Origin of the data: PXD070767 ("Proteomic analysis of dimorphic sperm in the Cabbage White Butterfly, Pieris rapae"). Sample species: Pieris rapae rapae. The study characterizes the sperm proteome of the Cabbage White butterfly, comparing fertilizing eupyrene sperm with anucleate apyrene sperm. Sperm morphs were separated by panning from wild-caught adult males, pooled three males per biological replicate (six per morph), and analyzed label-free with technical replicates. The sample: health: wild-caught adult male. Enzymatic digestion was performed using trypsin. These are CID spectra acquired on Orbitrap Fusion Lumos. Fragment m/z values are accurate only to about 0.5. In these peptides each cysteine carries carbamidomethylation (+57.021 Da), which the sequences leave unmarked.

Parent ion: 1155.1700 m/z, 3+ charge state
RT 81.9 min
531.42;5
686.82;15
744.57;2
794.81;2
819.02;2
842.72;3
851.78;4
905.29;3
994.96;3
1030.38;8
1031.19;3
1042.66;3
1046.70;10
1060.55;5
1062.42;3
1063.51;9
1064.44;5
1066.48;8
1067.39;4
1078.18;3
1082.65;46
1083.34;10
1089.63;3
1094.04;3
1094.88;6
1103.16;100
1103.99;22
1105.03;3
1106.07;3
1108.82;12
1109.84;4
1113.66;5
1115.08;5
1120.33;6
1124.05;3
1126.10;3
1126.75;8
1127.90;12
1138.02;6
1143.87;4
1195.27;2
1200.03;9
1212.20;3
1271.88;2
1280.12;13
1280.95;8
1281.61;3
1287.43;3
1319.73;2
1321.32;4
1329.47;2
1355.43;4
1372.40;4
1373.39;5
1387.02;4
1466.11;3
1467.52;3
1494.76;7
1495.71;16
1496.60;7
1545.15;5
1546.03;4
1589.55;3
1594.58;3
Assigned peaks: 1126.75 = y19++ | 1200.03 = y20++ | 1280.12 = y21++ | 1063.51 = y27+++ | 686.82 = y11++ or b11++ | 1046.70 = y18++ or b18++
Best hit: LYVVGCNVCFCPSSGYLDPNLCTQNTCHK
Conf.: good, 90%
Next best: none in contention
Modified residues: only the fixed ones; Chemical formula: C146H223N41O47S5; Mass error: -1.2 ppm; Intensity explained: 13%; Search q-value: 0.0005; Measured neutral mass: 3462.488 Da; Order not shown by the fragments: L1-Y2, V3-V8, C11-K29